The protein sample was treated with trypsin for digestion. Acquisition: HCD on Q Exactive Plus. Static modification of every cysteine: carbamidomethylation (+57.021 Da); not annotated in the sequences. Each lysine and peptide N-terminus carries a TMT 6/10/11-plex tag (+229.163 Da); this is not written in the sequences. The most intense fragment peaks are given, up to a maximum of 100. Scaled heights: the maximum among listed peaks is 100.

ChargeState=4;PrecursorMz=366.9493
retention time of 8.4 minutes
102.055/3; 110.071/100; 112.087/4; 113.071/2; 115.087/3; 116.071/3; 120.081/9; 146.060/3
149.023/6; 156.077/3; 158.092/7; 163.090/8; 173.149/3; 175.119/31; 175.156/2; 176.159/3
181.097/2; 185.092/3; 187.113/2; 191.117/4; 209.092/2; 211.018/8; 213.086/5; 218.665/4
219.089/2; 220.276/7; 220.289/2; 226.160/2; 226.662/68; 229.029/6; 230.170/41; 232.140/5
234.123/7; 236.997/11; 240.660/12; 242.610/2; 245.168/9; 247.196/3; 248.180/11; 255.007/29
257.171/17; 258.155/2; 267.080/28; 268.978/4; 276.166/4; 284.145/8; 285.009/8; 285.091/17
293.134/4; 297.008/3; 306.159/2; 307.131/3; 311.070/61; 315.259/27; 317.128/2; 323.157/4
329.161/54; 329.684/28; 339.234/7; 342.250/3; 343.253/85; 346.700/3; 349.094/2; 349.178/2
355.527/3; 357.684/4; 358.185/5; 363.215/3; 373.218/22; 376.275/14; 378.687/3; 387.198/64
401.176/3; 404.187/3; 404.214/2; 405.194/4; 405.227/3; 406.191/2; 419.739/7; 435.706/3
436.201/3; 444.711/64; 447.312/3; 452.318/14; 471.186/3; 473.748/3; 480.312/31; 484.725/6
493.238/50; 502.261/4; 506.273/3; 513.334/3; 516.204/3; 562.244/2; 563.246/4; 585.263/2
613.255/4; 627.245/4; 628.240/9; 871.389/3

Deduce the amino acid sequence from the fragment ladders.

Precursor m/z = 366.9493, charge = 4+, neutral mass = 1463.768 Da.

We read the y series from the C-terminus, starting from water plus a proton (19.018):
y1 175.119: +156.101 = R
y2 276.166: +101.047 = T
y3 373.218: +97.052 = P
y4 502.261: +129.043 = E
Gap from the last y ion to MH+: 962.51 = an open gap

Beginning at a proton (1.007), read the b ions from the N-terminus:
b1 343.253: +342.246 = L/I with the terminal +229.16
b2 480.312: +137.059 = H

Given the precursor mass, the b ion at 480.312 and the y ion at 502.261 break bonds that are 483.21 apart: an open gap

Reading, N- to C-terminus: LH<gap 483.21>EPTR (unresolved stretches are given as masses). Any L could be I.

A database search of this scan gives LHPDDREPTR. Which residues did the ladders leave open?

483.21: PDDR, 483.208 by calculation
Total: 1463.768 Da calculated, 1463.768 Da from the precursor.

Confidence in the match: 99%
Explained peaks: y1 175.119; y2 276.166; y3 373.218; y3++ 187.113; y4 502.261; y5++ 329.684; y6++ 387.198; y7++ 444.711; y8++ 493.238; y8+++ 329.161; b1 343.253; b2 480.312; b2++ 240.660; b4++ 346.700; b5++ 404.214; y1-NH3 158.092; y2-H2O 258.155; y6-NH3++ 378.687; y7-NH3 871.389; y7-H2O++ 435.706; y7-NH3++ 436.201; y8-NH3++ 484.725; b6-NH3++ 473.748; a1 315.259; a2 452.318; internal PD-CO 185.092; internal PD 213.086; internal DRE 401.176; internal DDRE 516.204; internal PDDRE 613.255; imm. E 102.055; imm. H 110.071; imm. R-NH3 112.087; cleaved tag 230.170